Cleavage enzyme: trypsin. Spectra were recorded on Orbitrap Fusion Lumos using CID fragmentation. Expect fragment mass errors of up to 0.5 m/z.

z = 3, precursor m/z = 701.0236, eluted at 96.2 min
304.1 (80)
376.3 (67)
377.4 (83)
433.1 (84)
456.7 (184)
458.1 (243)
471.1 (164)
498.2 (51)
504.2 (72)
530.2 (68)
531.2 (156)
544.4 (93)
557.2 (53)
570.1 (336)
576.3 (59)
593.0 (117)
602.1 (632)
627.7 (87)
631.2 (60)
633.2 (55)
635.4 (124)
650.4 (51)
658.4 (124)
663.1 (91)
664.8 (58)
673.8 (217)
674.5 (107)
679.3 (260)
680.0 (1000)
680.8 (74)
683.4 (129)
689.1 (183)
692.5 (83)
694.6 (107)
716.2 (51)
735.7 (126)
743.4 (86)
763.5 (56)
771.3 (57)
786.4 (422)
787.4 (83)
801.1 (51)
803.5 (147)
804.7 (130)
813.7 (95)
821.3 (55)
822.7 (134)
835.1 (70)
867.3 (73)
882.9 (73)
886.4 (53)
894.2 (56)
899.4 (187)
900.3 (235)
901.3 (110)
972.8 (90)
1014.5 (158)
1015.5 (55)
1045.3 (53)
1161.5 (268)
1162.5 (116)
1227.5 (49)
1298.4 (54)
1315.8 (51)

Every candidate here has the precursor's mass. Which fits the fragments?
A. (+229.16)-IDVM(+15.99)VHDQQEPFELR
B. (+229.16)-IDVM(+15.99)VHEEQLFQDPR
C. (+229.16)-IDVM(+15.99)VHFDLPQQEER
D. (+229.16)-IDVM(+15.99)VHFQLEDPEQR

The answer is C.

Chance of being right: 99%
What each peak is: {"y2": 304.1, "y3": 433.1, "b2": 458.1, "b6++": 471.1, "b7++": 544.4, "b3": 557.2, "b8-H2O++": 593.0, "b8++": 602.1, "b9++": 658.4, "y5": 689.1, "y6": 786.4, "y6 13C": 787.4, "b5": 803.5, "y13++": 822.7, "b12++": 835.1, "y7 or b13++": 899.4, "y8": 1014.5, "y8 13C": 1015.5, "y9": 1161.5, "y9 13C": 1162.5, "y10": 1298.4, "b9": 1315.8}